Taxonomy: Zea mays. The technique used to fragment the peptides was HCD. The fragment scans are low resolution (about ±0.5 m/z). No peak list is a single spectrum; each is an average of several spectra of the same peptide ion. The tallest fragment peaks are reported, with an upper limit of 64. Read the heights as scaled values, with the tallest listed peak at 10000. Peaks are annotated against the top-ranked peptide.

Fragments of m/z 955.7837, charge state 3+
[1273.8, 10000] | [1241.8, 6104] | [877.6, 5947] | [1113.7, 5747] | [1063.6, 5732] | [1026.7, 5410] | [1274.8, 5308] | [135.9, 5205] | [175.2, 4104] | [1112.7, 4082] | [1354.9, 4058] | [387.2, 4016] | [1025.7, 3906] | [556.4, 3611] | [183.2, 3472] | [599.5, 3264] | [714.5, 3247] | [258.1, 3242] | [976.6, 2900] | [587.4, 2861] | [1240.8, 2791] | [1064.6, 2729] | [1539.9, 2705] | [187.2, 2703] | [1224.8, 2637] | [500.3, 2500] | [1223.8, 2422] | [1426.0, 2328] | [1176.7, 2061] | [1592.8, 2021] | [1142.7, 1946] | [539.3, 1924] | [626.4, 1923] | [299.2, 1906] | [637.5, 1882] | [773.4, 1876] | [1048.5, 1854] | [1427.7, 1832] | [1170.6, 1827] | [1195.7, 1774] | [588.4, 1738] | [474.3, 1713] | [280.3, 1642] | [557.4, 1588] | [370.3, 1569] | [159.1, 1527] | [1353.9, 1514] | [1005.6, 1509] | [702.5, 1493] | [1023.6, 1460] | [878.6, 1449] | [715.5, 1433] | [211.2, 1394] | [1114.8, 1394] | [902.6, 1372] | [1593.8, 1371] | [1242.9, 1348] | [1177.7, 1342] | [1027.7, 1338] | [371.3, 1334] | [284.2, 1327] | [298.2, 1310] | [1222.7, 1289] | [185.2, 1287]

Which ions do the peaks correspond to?
m/z 175.2: y1 +R
m/z 387.2: y3 +PD
m/z 500.3: y4 +I
m/z 599.5: y5 +V
m/z 714.5: y6 +D
m/z 877.6: y7 +Y
m/z 976.6: y8 +V
m/z 1063.6: y9 +S
m/z 1176.7: y10 +I
m/z 1273.8: y11 +P
m/z 637.5: y11(2+)
m/z 1048.5: b9
m/z 1195.7: b10 +F
m/z 1592.8: b13 +YSF
m/z 370.3: y3-NH3
m/z 773.4: b7-NH3
m/z 1427.7: b12-H2O
m/z 280.3: a3
m/z 715.5: y6 13C
m/z 878.6: y7 13C
m/z 1064.6: y9 13C
m/z 1177.7: y10 13C
m/z 1274.8: y11 13C
m/z 1593.8: b13 13C

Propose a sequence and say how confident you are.
GYSDPRNEEFYSFPISVYDVIPDR
Confidence: 99%
Runners-up: none in contention

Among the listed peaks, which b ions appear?
b9, b10 and b13.